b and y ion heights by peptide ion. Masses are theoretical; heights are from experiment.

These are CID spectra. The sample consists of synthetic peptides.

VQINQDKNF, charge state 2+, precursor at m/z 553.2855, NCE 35
166.0863   0.06 <y1>; 228.1343   0.63 <b2>
262.1292   0.02 <y4 2+>; 280.1292   0.17 <y2>
341.2183   0.20 <b3>; 383.1799   0.02 <y6 2+>
408.2242   0.12 <y3>; 413.7245   0.08 <b7 2+>
439.7220   0.03 <y7 2+>; 455.2613   0.08 <b4>
470.7460   0.51 <b8 2+>; 503.7513   0.09 <y8 2+>
523.2511   0.20 <y4>; 583.3198   0.10 <b5>
651.3097   0.09 <y5>; 698.3468   0.18 <b6>
765.3526   0.55 <y6>; 826.4418   0.42 <b7>
878.4366   1.00 <y7>; 940.4847   0.18 <b8>
1006.4952   0.02 <y8>

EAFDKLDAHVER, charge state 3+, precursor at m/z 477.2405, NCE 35
175.1190   0.04 <y1>; 201.0870   0.05 <b2>
270.6481   0.15 <y4 2+>; 304.1616   0.06 <y2>
306.1666   1.00 <y5 2+>; 348.1554   0.01 <b3>
352.6843   0.01 <b6 2+>; 363.6801   0.04 <y6 2+>
403.2299   0.26 <y3>; 420.2221   0.18 <y7 2+>
463.1823   0.12 <b4>; 484.2696   0.14 <y8 2+>
514.2458   0.04 <b9 2+>; 540.2889   0.05 <y4>
541.7831   0.06 <y9 2+>; 563.7800   0.06 <b10 2+>
591.2773   0.03 <b5>; 611.3260   0.03 <y5>
615.3173   0.22 <y10 2+>; 628.3013   0.04 <b11 2+>
650.8359   0.20 <y11 2+>; 726.3529   0.02 <y6>
819.3883   0.07 <b7>; 839.4370   0.01 <y7>

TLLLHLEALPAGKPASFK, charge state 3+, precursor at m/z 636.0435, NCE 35
215.1390   0.12 <b2>; 294.1812   0.02 <y2>
328.2231   0.12 <b3>; 367.7134   0.01 <y7 2+>
381.2133   0.02 <y3>; 403.2320   0.04 <y8 2+>
441.3072   0.02 <b4>; 446.2686   0.05 <b8 2+>
452.2504   1.00 <y4>; 502.8106   0.04 <b9 2+>
508.3004   0.06 <y10 2+>; 543.8190   0.09 <y11 2+>
549.3031   0.21 <y5>; 551.3370   0.04 <b10 2+>
578.3661   0.07 <b5>; 586.8555   0.02 <b11 2+>
608.3402   0.14 <y12 2+>; 615.3663   0.02 <b12 2+>
664.8823   0.28 <y13 2+>; 677.3981   0.10 <y6>
691.4501   0.14 <b6>; 733.4117   0.73 <y14 2+>
734.4196   0.33 <y7>; 763.4587   0.01 <b15 2+>
789.9537   0.54 <y15 2+>; 805.4567   0.13 <y8>
806.9747   0.04 <b16 2+>; 820.4927   0.09 <b7>
846.4958   0.80 <y16 2+>; 880.5089   0.02 <b17 2+>
891.5298   0.41 <b8>; 902.5094   0.65 <y9>
1004.6139   0.49 <b9>; 1015.5935   0.02 <y10>
1086.6306   0.01 <y11>; 1172.7037   0.02 <b11>
1215.6732   0.01 <y12>

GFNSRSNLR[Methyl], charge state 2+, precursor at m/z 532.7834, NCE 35
189.1346   0.43 <y1>; 205.0972   0.13 <b2>
302.2187   0.15 <y2>; 319.1401   0.04 <b3>
325.1562   0.01 <b6 2+>; 330.2010   0.04 <y5 2+>
373.7170   0.16 <y6 2+>; 406.1721   0.06 <b4>
416.2616   0.20 <y3>; 430.7385   0.14 <y7 2+>
438.7198   0.03 <b8 2+>; 503.2936   0.80 <y4>
504.2727   0.48 <y8 2+>; 562.2732   0.16 <b5>
649.3052   0.03 <b6>; 659.3947   0.01 <y5>
746.4268   0.08 <y6>; 763.3482   0.34 <b7>
860.4697   0.04 <y7>; 876.4323   1.00 <b8>